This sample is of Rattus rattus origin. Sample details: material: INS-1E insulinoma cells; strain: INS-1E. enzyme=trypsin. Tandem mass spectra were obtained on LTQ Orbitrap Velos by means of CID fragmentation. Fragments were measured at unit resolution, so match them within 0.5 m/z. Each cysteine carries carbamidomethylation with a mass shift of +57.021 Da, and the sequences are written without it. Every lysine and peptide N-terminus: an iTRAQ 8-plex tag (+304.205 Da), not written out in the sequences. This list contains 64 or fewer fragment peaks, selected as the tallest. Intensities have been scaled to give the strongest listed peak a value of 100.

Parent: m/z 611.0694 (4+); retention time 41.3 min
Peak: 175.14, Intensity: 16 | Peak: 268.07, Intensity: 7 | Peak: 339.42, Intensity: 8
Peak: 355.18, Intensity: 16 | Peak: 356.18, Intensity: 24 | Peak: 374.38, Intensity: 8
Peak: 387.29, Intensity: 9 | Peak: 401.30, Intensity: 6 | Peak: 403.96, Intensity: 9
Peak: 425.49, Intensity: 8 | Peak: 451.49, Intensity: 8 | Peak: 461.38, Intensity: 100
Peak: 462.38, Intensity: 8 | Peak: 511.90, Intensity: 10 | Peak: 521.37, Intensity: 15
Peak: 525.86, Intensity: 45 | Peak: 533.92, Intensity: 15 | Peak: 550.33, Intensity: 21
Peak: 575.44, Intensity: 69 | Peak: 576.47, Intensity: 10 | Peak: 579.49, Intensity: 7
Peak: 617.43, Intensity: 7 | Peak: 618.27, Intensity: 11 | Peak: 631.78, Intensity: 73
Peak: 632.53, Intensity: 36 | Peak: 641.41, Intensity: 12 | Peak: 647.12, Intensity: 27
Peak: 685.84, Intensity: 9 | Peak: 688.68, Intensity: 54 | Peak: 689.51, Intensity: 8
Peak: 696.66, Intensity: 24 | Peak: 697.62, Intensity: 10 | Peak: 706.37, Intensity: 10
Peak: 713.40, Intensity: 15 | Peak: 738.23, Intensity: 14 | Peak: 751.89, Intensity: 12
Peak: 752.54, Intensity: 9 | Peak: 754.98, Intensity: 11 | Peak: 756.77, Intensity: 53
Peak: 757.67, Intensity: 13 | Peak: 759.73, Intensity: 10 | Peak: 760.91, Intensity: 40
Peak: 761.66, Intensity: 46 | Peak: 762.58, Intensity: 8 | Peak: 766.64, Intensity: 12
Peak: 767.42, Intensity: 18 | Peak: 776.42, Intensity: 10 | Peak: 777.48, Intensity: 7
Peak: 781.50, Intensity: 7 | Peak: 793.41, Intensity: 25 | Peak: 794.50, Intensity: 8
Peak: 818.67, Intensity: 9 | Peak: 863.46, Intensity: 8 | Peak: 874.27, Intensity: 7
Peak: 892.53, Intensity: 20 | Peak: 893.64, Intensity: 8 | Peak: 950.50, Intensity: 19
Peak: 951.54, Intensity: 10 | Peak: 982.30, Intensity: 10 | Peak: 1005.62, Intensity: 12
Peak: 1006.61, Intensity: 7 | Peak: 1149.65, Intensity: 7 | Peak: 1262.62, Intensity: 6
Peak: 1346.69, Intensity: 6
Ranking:
1) SEREDEVLLVSSSRYPDR	firm, 99%
PTMs: only the fixed ones
Calculated mass: 2440.2501 Da
Share of listed intensity explained: 65%
Precursor neutral mass: 2440.248 Da
Order not fixed by the main ion series: S1-E2, P16-D17
Fragment assignments: 175.14 (y1) | 339.42 (b3++) | 387.29 (y3) | 403.96 (b4++) | 461.38 (b5++) | 521.37 (b2) | 525.86 (b6++) | 533.92 (y9++) | 550.33 (y4) | 575.44 (b7++) | 631.78 (b8++ or b14+++) | 641.41 (y16+++) | 647.12 (y11++) | 685.84 (b15+++) | 688.68 (b9++) | 696.66 (y12++) | 706.37 (y5) | 738.23 (b10++) | 751.89 (y13-H2O++) | 756.77 (b17+++) | 760.91 (y13++) | 776.42 (y6-NH3) | 781.50 (b11++) | 793.41 (y6) | 794.50 (y6 isotope) | 818.67 (y14++) | 863.46 (y7-NH3) | 950.50 (y8-NH3) | 951.54 (y8-NH3 isotope) | 1149.65 (b7) | 1262.62 (b8)